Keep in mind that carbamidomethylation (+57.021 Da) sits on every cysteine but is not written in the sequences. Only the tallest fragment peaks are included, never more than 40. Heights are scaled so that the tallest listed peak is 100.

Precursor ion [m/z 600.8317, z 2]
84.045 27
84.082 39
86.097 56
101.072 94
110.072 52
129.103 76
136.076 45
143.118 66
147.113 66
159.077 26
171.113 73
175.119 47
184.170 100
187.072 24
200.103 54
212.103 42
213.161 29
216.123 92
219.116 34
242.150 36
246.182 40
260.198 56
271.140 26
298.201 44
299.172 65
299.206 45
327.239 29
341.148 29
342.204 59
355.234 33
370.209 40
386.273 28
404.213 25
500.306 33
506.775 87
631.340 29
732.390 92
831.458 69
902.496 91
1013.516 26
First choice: VAQAVTNLQEK, 0.99
PTMs: none
Molecular formula: C51H89N15O18
Precursor error: -1.8 ppm
Bond coverage: 7 of 10
Source protein: ATP synthase subunit alpha, chloroplastic (atpA, D1J797)
Species: Ectocarpus siliculosus
Order taken from the database: V1-A2, N7-L8, Q9-E10
Fragment ions: Q immonium = 101.072 | y6 = 732.390 | y8 = 902.496 | y9-H2O++ = 506.775 | y1-H2O = 129.103 | b2 = 171.113 | y7 = 831.458 | y1 = 147.113 | a2 = 143.118 | b3 = 299.172 | L/I immonium = 86.097 | b4 = 370.209 | K-NH3 immonium = 84.082 | y5 = 631.340 | E-H2O immonium = 84.045 | int(AQA) = 271.140 | y3 = 404.213

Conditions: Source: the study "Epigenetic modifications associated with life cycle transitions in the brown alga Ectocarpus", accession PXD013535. Species: Ectocarpus siliculosus. Histones acid-extracted from isolated nuclei, TCA-precipitated, separated on 14% SDS-PAGE; bands excised and digested with trypsin/LysC (or chymotrypsin, ArgC, elastase); nanoLC-MS/MS on Q Exactive HF-X or TripleTOF 6600, Mascot search. Conditions of this sample: strain: Ec32; material: histones from isolated nuclei; extract: acid-extracted histones, SDS-PAGE gel band, protease digest. Protease: trypsin. The spectra come from Q Exactive HF-X, and fragmentation was by HCD.